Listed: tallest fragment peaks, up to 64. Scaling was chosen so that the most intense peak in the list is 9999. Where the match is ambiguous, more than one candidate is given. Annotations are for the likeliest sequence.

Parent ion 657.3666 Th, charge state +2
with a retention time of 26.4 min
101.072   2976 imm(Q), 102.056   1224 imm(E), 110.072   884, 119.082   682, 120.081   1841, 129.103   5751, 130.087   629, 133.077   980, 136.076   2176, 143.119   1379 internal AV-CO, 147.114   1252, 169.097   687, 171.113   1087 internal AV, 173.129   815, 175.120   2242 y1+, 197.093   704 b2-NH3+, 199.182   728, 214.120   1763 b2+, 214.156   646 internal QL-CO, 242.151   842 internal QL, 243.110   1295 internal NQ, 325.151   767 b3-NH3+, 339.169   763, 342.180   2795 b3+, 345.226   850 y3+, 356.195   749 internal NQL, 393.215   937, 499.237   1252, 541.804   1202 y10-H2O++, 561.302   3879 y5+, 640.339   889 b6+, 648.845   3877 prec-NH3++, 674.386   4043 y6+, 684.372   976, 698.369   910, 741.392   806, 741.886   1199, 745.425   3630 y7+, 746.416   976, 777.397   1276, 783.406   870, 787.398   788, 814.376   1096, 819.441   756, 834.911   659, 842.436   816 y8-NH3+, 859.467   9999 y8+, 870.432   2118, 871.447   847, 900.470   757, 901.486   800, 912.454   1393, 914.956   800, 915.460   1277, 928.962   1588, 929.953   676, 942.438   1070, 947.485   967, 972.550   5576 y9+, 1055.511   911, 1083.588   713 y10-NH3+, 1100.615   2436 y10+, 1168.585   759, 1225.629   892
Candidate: VNQLNALSEAVR - 0.99
Modifications: none
Formula: C55H96N18O19
Mass error: +6.6 ppm
Backbone bonds with an ion: 8 of 11
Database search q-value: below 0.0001
Observed mass: 1312.719 Da

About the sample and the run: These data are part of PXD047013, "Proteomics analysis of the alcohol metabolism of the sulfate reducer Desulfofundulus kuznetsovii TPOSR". Species: Desulfofundulus sp. TPOSR. Recorded for this sample: strain: TPOSR (DSM 110707); genome: GCF_011393055.1; material: cells; treatment: lactate (20 mM) as electron donor; time: mid-exponential phase. The protein sample was treated with trypsin for digestion. Acquisition details: instrument Orbitrap Exploris 480, fragmentation HCD.